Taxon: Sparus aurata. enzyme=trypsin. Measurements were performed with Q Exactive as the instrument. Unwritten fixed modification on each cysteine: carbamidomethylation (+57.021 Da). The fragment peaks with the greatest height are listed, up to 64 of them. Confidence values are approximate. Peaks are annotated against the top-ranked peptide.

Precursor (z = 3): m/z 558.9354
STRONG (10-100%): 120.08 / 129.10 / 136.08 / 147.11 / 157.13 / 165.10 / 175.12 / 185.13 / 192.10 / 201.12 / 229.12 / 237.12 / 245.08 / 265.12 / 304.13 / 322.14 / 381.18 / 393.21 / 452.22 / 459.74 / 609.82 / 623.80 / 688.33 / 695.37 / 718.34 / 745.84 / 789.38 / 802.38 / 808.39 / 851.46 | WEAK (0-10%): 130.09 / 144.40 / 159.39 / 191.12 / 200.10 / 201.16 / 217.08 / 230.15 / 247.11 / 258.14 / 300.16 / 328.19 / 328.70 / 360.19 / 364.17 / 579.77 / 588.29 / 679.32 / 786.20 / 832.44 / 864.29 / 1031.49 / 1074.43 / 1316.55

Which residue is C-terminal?
That is arginine (R).

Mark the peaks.
157.13 -> a2 | 175.12 -> y1 | 185.13 -> b2 | 300.16 -> b3 | 459.74 -> y7^2 | 579.77 -> y9-17^2 | 588.29 -> y9^2 | 623.80 -> y10^2 | 679.32 -> y11-18^2 | 688.33 -> y11^2 | 745.84 -> y12^2 | 802.38 -> y13^2

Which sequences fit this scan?
ALDEAQESREELER
Conf.: 99%